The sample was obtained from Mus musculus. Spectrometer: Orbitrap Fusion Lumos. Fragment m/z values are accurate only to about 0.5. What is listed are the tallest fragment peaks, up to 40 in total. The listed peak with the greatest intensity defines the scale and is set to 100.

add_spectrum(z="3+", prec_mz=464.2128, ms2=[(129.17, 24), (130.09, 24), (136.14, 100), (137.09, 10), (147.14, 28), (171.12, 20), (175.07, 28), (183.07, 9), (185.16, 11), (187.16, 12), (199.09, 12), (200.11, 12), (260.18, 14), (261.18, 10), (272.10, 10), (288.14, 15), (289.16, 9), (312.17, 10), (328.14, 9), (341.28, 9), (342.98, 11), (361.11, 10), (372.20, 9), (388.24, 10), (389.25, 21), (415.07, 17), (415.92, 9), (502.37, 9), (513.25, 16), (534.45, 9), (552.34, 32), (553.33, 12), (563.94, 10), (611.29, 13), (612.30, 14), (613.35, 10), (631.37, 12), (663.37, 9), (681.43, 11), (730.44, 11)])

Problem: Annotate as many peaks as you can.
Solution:
- Y immonium, 136.14
- y1, 175.07
- b2-17, 183.07
- b2, 200.11
- y2, 288.14
- y5^2, 341.28
- y3-17, 372.20
- y3, 389.25
- y4, 552.34
- y4 isotope, 553.33
- b5, 611.29
- b6-98, 612.30
- y5, 681.43

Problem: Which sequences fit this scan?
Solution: KAS(+79.97)EDVEYTLR (confident)

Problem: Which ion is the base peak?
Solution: mz=136.14; ion=Y immonium; description=the immonium ion of tyrosine

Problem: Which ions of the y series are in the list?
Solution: y1, y2, y3, y4 and y5.

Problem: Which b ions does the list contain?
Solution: b2 and b5.